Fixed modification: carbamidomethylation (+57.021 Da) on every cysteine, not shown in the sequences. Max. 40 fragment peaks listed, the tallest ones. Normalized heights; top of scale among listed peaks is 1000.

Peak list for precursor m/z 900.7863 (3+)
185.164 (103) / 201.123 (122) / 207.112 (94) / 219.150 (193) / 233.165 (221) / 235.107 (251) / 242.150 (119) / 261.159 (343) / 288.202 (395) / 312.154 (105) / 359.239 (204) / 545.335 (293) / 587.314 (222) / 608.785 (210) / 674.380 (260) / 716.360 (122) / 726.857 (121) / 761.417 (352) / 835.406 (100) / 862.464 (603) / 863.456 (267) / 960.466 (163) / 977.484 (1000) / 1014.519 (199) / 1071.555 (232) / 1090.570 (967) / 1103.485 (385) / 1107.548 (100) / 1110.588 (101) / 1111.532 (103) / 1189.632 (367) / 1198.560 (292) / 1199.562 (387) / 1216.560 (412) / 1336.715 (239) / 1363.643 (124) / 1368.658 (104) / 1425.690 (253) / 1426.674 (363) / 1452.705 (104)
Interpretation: AVAFQDCPVDLFFVLDTSESVALR picked at isotope +1
Posterior probability: 0.90
Modified residues: only the fixed ones | Matched intensity: 68% | Cleavages seen: 13 of 23 | Protein: Collagen alpha-1(VI) chain (COL6A1, P12109) | Position in protein: 28-51 | Observed mass: 2699.337 Da (M+1 peak) | Order taken from the database: A1-A3, F4-D10, S20-V21, L23-R24
Peak identities: 977.484 y9; 1090.570 y10; 862.464 y8; 1216.560 b11; 288.202 y2; 1199.562 b11-NH3; 1103.485 b10; 1189.632 y11; 761.417 y7; 261.159 int. LF; 545.335 y5; 1198.560 b11-H2O; 674.380 y6; 1336.715 y12; 233.165 int. LF-CO; 359.239 y3; 960.466 y9-NH3; 1363.643 b12; 242.150 b3; 312.154 int. PVD

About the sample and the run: The analysed material came from Homo sapiens. Digest: trypsin. The spectra were recorded with HCD fragmentation.